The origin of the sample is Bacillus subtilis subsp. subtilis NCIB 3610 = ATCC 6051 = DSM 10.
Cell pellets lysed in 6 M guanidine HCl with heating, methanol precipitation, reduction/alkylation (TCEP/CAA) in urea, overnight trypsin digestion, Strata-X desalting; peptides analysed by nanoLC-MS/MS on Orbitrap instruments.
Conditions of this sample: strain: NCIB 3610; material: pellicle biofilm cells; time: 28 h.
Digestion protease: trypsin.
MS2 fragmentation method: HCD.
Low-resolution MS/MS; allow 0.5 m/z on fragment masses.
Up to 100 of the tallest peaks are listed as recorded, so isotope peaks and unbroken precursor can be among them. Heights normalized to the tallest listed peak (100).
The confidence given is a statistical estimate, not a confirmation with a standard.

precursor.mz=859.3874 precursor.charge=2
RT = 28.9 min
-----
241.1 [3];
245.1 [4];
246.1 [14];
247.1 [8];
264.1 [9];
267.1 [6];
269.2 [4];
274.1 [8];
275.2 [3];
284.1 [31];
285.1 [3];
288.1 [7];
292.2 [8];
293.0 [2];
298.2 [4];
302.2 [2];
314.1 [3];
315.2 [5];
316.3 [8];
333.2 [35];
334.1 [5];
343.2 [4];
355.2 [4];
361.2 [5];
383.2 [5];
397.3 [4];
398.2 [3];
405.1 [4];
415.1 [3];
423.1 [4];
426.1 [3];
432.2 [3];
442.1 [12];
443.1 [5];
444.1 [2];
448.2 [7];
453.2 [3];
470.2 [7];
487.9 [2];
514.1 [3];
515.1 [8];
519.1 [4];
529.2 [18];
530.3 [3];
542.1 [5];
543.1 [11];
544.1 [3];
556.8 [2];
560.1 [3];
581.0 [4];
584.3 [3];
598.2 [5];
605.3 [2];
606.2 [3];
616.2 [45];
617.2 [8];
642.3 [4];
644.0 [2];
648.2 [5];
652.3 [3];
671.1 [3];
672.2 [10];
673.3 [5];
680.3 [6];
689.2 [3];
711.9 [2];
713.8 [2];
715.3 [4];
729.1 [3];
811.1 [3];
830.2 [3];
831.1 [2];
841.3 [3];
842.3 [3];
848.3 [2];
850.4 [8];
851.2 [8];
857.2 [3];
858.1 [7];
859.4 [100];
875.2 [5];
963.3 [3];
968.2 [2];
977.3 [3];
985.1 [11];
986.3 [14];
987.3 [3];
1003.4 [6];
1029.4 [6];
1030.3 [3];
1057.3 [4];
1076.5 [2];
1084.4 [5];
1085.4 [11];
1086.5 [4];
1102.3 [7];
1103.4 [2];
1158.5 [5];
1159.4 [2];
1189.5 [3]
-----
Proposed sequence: QYMHEGEQVPADWK - 99%
Modified residues: none
Formula: C76H108N20O24S
Calculated mass: 1716.7566 Da
Precursor mass error: +2.1 ppm
Share of listed intensity explained: 41%
From protein: Acetolactate synthase (alsS, Q04789)
Protein positions: 357-370
Measured neutral mass: 1716.760 Da
Assigned peaks:
- 616.2: y5
- 333.2: y2
- 986.3: b8-NH3
- 1085.4: b9-NH3
- 543.1: b4-NH3
- 672.2: b5-NH3
- 264.1: a2
- 274.1: b2-H2O
- 850.4: parent-H2O^2
- 617.2: y5 M+1
- 292.2: b2
- 316.3: y2-NH3
- 448.2: y3
- 1102.3: b9
- 1003.4: b8
- 1029.4: y9
- 875.2: b7
- 1084.4: b9-H2O
- 598.2: y5-H2O
- 315.2: y2-H2O
- 1158.5: y10
- 542.1: b4-H2O
- 673.3: b5-NH3 M+1
- 423.1: b3
- 405.1: b3-H2O
- 519.1: y4
- 1086.5: b9-NH3 M+1
- 715.3: y6
- 560.1: b4
- 1030.3: y9 M+1
- 689.2: b5
- 857.2: b7-H2O
- 987.3: b8-NH3 M+1
- 544.1: b4-NH3 M+1
- 1159.4: y10 M+1
- 1103.4: b9 M+1